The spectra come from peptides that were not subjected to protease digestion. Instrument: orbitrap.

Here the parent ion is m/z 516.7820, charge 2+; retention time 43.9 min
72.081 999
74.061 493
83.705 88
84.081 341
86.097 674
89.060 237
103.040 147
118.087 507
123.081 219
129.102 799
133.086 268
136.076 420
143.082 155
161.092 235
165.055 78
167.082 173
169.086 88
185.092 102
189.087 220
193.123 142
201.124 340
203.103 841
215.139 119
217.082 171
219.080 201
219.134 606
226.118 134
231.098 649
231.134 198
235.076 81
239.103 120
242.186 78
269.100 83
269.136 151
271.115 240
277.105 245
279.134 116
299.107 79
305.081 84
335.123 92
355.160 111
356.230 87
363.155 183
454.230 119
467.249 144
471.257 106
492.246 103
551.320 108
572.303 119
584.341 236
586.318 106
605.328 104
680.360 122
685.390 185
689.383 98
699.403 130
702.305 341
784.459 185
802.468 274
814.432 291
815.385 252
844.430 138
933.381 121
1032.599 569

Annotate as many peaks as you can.
72.081 -> imm V | 74.061 -> a1 | 84.081 -> imm K-NH3 | 86.097 -> imm L/I | 118.087 -> y1 | 189.087 -> internal DT-CO | 201.124 -> y2-H2O | 203.103 -> a2 | 217.082 -> internal DT | 219.134 -> y2 | 231.098 -> b2 | 242.186 -> internal IK | 356.230 -> internal IKN | 471.257 -> internal KNID | 586.318 -> b5 | 689.383 -> y6 | 699.403 -> b6 | 784.459 -> y7-H2O | 802.468 -> y7 | 814.432 -> b7

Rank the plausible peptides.
TEIKNIDTV
Reliability: confident

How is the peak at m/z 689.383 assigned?
It is y6 at m/z 689.383: the last 6 residues (KNIDTV), charge 1+.